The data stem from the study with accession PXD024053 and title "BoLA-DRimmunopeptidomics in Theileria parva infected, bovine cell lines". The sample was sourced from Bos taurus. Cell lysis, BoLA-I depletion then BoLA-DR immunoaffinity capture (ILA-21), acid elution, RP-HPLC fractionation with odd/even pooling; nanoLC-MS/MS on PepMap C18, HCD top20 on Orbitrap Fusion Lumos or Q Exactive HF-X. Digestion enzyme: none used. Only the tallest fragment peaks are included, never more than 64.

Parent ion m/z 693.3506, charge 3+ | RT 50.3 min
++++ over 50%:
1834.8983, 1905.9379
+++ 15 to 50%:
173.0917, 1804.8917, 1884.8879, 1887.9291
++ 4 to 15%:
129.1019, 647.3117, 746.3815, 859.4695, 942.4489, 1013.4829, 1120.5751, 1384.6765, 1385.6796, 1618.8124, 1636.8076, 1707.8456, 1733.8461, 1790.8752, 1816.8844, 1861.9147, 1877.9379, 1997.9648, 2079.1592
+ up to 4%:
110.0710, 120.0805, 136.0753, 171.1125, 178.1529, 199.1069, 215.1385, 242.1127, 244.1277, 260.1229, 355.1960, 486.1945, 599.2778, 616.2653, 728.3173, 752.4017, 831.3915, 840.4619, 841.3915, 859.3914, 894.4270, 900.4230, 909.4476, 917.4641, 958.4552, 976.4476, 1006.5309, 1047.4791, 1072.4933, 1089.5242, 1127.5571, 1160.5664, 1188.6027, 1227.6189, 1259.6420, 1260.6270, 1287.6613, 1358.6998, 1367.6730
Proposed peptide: TPPDHVVIFNVQRDTDAPG (0.99)
Modifications: none; Molecular formula: C91H140N26O30; Theoretical neutral mass: 2077.0229 Da; Matched intensity: 66%; Cleavages seen: 11 of 18; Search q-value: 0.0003; Protein match: Cadherin EGF LAG seven-pass G-type receptor 2 (CELSR2, G3MXZ5); Precursor neutral mass: 2077.030 Da
Annotation: 110.0710 immonium H; 120.0805 immonium F; 171.1125 a(2); 173.0917 y(2); 199.1069 b(2); 244.1277 y(3); 647.3117 b(6); 746.3815 b(7); 752.4017 b(13)^2; 859.3914 y(8); 859.4695 b(8); 909.4476 b(16)-17^2; 958.4552 y(9); 1006.5309 b(9); 1072.4933 y(10); 1120.5751 b(10); 1618.8124 b(14); 1816.8844 b(16)-18; 1834.8983 b(16); 1861.9147 y(17)-18; 1877.9379 a(17); 1887.9291 b(17)-18; 1905.9379 b(17)